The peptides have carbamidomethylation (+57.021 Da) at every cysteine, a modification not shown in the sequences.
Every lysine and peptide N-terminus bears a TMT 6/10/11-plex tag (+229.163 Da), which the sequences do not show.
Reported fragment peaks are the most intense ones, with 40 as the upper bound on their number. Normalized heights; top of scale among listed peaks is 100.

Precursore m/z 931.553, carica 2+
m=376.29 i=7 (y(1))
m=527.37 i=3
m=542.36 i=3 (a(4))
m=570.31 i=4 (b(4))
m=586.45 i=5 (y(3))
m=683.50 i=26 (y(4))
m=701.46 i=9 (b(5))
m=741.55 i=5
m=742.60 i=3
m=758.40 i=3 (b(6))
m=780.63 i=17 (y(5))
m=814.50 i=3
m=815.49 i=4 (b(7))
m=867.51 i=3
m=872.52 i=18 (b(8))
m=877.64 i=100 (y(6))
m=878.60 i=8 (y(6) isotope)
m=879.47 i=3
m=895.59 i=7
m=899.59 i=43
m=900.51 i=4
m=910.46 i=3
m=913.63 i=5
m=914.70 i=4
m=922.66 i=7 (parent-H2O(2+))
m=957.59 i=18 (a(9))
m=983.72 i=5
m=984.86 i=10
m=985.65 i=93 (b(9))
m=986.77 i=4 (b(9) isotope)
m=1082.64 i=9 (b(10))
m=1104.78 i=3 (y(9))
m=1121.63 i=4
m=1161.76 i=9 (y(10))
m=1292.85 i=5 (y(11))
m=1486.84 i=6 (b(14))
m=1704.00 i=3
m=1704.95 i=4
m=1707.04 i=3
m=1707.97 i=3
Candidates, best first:
1. SGPVMGGGLPPPPIK 99%
Formula: C80[13C]8H146N18[15N]2O21S | Calculated mass: 1861.0901 Da | Matched intensity: 75% | Bonds covered: 10 of 14 | Species: Homo sapiens | Order taken from the database: S1-V4, P13-I14

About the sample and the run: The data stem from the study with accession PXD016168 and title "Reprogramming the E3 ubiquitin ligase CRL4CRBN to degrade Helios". Organism: Homo sapiens. The sample: run type: fraction series; strain: Jurkat; material: cells; health: T-cell acute lymphoblastic leukemia cell line; time: 4 hours; tmt channels: vehicle (DMSO) x3, ALV1 1 µM, ALV2 1 µM; fraction: 24. The proteins underwent trypsin digestion. How were the spectra acquired? On Orbitrap Fusion Lumos, using CID. Fragment m/z values are accurate only to about 0.5.